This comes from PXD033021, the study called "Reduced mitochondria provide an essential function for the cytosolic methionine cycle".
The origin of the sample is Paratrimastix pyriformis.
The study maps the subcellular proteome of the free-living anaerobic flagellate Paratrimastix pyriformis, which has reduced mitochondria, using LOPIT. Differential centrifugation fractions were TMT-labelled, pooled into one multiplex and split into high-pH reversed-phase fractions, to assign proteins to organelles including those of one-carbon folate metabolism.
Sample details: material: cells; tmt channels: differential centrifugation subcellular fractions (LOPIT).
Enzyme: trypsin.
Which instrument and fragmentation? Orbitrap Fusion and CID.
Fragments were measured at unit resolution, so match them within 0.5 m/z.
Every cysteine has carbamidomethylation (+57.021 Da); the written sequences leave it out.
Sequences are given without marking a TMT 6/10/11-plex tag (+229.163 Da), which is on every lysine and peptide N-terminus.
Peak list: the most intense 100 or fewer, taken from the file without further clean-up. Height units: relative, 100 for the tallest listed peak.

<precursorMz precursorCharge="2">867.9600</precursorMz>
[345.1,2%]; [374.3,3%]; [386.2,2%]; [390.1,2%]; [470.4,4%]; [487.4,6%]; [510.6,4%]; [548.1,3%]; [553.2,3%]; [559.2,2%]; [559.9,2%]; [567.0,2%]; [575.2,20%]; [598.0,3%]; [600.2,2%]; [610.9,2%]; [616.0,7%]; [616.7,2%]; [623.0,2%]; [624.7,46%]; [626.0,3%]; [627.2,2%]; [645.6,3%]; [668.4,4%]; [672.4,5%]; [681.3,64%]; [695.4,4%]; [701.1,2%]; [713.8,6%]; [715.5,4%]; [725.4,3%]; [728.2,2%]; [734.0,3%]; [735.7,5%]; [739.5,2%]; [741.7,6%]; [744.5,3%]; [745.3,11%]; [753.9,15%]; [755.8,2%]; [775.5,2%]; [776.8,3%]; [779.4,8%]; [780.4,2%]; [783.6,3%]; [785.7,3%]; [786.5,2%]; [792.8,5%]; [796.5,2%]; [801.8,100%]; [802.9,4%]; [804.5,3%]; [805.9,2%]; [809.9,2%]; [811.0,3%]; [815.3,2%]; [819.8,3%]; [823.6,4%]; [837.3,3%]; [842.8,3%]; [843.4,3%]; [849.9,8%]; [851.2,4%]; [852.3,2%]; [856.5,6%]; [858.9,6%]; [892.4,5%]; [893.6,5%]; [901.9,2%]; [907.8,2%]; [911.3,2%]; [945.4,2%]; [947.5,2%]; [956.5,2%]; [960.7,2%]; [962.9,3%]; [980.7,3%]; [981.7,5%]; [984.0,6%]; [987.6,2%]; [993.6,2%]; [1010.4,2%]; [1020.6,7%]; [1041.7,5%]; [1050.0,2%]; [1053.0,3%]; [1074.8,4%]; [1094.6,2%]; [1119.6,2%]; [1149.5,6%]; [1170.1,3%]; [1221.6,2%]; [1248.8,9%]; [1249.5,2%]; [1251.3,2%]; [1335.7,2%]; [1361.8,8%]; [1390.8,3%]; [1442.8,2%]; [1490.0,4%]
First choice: DPSSYLQEVLQLN [90%]
PTMs: only the fixed ones
Formula: C74[13C]4H124N17[15N]O26
Calculated mass: 1733.9039 Da
Error: +0.9 ppm
Bond coverage: 8 of 12
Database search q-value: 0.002
Observed mass: 1733.905 Da
Specificity: one end was not made by the enzyme
Peak assignments: 345.1 is b1, 374.3 is y3, 470.4 is y4-NH3, 487.4 is y4, 715.5 is y6, 779.4 is b5, 780.4 is b5 isotope, 843.4 is y7, 892.4 is b6, 956.5 is y8, 1020.6 is b7, 1149.5 is b8, 1248.8 is b9, 1361.8 is b10, 1390.8 is y12, 1490.0 is b11